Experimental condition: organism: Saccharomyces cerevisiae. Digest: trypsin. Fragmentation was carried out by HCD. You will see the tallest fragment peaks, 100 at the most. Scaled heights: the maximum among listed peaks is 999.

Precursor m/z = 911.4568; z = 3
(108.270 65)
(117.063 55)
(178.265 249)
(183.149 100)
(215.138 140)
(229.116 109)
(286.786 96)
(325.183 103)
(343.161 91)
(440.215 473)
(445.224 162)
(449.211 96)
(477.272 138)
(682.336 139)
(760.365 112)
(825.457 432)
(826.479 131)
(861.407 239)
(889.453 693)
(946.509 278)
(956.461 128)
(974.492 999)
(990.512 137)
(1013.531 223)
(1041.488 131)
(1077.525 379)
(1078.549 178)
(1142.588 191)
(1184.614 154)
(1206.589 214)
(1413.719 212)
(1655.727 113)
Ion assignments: y8 at 889.453, y8^2 at 445.224, y9 at 990.512, y10 at 1077.525, y11 at 1206.589, y21^2 at 1142.588, b3 at 449.211, b6 at 760.365, b7 at 861.407, b8 at 974.492, b10 at 1184.614, b12 at 1413.719, y8-CH4SO at 825.457, y10-CH4SO at 1013.531, internal-TI at 215.138, internal-DL at 229.116, internal-PLN at 325.183, internal-LND at 343.161, internal-PLND at 440.215, internal-PLNDLE at 682.336
Peptide call: EYRPVDTIPLNDLESTPVM[Oxidation]VNSAR
Certainty: probable
Elemental formula: C117H190N32O41S
Calculated monoisotopic mass: 2731.3487 Da
Precursor mass error: -0.0 ppm
Matched intensity: 76%
Measured neutral mass: 2731.349 Da
Residues whose order the peaks leave open: E1-R3, P4-D6, P9-L10, N11-D12, P17-R24